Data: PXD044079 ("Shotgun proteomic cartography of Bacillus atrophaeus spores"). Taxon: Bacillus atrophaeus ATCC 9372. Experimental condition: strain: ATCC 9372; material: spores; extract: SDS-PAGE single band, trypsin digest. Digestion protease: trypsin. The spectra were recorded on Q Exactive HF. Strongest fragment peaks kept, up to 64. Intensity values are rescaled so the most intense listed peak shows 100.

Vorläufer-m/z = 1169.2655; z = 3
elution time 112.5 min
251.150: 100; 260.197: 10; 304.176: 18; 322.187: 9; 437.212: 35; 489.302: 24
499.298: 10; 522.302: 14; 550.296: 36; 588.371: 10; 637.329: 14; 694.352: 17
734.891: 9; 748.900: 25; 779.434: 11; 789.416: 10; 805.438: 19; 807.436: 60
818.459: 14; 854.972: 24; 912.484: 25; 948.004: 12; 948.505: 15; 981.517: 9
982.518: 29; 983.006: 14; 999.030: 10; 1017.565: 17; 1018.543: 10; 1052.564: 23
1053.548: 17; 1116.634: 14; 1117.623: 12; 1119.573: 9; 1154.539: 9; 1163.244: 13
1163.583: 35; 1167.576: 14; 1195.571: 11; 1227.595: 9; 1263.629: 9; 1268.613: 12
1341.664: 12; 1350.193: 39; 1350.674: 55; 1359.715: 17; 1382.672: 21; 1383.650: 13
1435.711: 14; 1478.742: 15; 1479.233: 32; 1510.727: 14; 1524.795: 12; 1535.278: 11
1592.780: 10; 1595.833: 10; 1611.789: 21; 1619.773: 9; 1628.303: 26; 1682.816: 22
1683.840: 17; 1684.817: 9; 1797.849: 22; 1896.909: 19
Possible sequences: {"HLADISGLPLVGADHLVDATQNTDAYTEVSAALK": "confident"}
Mods: none
Chemical formula: C153H245N41O53
Error: +0.3 ppm
Backbone bonds with an ion: 25 of 33
From protein: Aspartate ammonia-lyase (BATR1942_10070, A0ABM5LYH3)
Residues: 252-285
Organism: Bacillus atrophaeus
Residues the ladder does not order: H1-L2, P9-L10, G12-D14, T27-E28, S30-A32, L33-K34
Peaks accounted for: 251.150 [b2], 807.436 [b8], 1350.193 [y26²⁺], 550.296 [b5], 1163.583 [precursor-NH3³⁺], 437.212 [b4], 1479.233 [y29²⁺ 13C], 1628.303 [y32²⁺], 912.484 [b18²⁺], 748.900 [b15²⁺], 854.972 [b17²⁺], 489.302 [y5], 1052.564 [y10], 1682.816 [y16], 1797.849 [y17], 1611.789 [y15], 1382.672 [y13], 805.438 [b16²⁺], 1896.909 [y18], 304.176 [b3-H2O], 1359.715 [b14], 694.352 [b7], 1017.565 [b10], 1053.548 [b21-H2O²⁺], 1478.742 [y29²⁺], 948.505 [b19²⁺ 13C], 637.329 [b6], 1167.576 [y11], 522.302 [a5], 818.459 [y8], 1510.727 [y14], 1116.634 [b11], 1163.244 [precursor-H2O³⁺], 1268.613 [y12], 1341.664 [y26-NH3²⁺], 948.004 [b19²⁺], 779.434 [a8], 1195.571 [y23²⁺], 1535.278 [y30²⁺], 588.371 [y6], 789.416 [b8-H2O], 260.197 [y2], 1592.780 [y31²⁺], 1119.573 [b22²⁺], 322.187 [b3], 981.517 [y9], 1227.595 [b24²⁺]